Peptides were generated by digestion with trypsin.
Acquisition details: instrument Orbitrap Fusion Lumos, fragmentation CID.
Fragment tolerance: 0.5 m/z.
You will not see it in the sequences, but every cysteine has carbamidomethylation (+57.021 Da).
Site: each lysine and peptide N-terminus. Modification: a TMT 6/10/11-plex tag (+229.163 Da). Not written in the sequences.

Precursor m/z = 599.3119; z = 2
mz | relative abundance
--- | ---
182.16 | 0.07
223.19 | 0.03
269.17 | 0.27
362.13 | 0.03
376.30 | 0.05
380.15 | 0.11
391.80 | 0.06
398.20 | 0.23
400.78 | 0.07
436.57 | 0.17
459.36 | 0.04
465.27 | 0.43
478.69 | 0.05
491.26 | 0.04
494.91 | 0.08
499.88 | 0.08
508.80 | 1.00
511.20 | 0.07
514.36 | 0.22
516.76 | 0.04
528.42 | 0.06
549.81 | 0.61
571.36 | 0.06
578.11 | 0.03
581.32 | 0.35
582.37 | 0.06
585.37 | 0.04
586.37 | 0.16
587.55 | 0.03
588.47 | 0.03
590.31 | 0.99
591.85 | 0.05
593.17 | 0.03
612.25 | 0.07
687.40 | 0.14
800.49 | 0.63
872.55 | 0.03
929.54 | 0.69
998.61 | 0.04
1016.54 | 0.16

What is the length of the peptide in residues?
9 residues long.

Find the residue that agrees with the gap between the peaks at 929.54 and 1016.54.
That is a gap of 87.00, so it matches serine (S) (residue mass 87.03).

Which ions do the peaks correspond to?
y1 +Y (182.16), y2 +S (269.17), y3 +E (398.20), y4 +I (511.20), y5 +T (612.25), b4 (586.37), b5 +T (687.40), b6 +I (800.49), b7 +E (929.54), b8 +S (1016.54), y3-H2O (380.15), b8-H2O (998.61), parent-H2O²⁺ (590.31), b4 13C (587.55)

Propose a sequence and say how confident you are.
1. DLGATIESY - 99%

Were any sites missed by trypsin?
It has none.

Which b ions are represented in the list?
b4, b5, b6, b7 and b8.

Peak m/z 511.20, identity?
The peak at m/z 511.20 comes from y4, that is, the last 4 residues (IESY), charge 1+.